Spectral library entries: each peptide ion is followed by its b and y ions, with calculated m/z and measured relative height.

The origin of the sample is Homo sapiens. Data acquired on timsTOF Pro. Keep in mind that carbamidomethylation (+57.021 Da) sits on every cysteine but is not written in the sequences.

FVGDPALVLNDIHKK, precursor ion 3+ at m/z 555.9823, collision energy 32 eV
-----
304.1656, 5229 b3
412.2667, 3945 y3
434.2560, 10000 y7²⁺
525.3508, 3440 y4
540.3322, 5503 y9²⁺
587.2824, 2339 b6
624.3771, 4404 y11²⁺
640.3777, 917 y5
681.8906, 5322 y12²⁺
700.3665, 4587 b7
710.4014, 2981 y13²⁺
754.4206, 4312 y6
760.4170, 5732 b14²⁺
867.5047, 4863 y7
966.5731, 2935 y8
1079.6571, 3164 y9
1150.6942, 3027 y10
-----

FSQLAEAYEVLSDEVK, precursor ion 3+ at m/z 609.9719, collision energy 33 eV
-----
375.2238, 7466 y3
395.2213, 10000 y7²⁺
476.2504, 6948 b4
490.2508, 7144 y4
541.2742, 5845 y9²⁺
547.2875, 5132 b5
577.2828, 7271 y5
676.3301, 7598 b6
690.3668, 6816 y6
747.3672, 5908 b7
789.4352, 6235 y7
918.4778, 1688 y8
1081.5411, 7339 y9
1465.7421, 2467 y13
-----

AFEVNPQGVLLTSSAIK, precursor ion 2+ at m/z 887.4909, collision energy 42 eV
-----
219.1128, 10000 b2
331.2340, 3130 y3
348.1554, 8398 b3
418.2660, 4121 y4
447.2238, 6792 b4
505.2980, 8320 y5
561.2667, 8853 b5
606.3457, 5420 y6
658.3195, 3511 b6
719.4298, 4199 y7
786.3781, 3970 b7
832.5139, 4199 y8
843.3995, 5952 b8
931.5823, 2213 y9
942.4680, 4734 b9
988.6037, 3665 y10
1055.5520, 5039 b10
1116.6624, 4810 y11
1213.7151, 9160 y12
1269.6837, 5190 b12
1327.7579, 6792 y13
1426.8264, 1985 y14
-----

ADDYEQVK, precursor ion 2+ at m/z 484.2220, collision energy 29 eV
-----
302.0983, 6914 b3
374.2398, 2900 y3
503.2824, 9321 y4
666.3457, 10000 y5
781.3727, 5801 y6
896.3996, 6113 y7
-----

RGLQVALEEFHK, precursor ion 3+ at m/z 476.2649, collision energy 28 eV
-----
284.1717, 10000 y2
455.2725, 4258 b4
554.3409, 7231 b5
560.2827, 7095 y4
625.3781, 5205 b6
689.3253, 5205 y5
802.4094, 4392 y6
873.4465, 4189 y7
1143.6157, 4121 b10
-----

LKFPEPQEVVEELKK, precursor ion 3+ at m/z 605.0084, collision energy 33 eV
-----
242.1863, 6157 b2
373.2263, 5986 y6²⁺
388.2918, 3728 y3
485.2556, 8872 b8²⁺
517.3344, 8022 y4
599.8375, 7627 y10²⁺
646.3770, 5142 y5
712.8852, 4011 y12²⁺
745.4454, 10000 y6
786.4194, 5083 y13²⁺
844.5139, 3843 y7
969.5040, 2429 b8
973.5565, 2598 y8
1198.6677, 4915 y10
1327.7103, 2825 y11
-----

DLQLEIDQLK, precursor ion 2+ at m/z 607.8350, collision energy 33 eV
-----
229.1183, 2327 b2
260.1969, 4851 y2
357.1768, 10000 b3
388.2554, 3713 y3
470.2609, 3762 b4
503.2824, 4009 y4
616.3665, 3613 y5
745.4091, 3713 y6
858.4931, 2625 y7
986.5517, 3118 y8
-----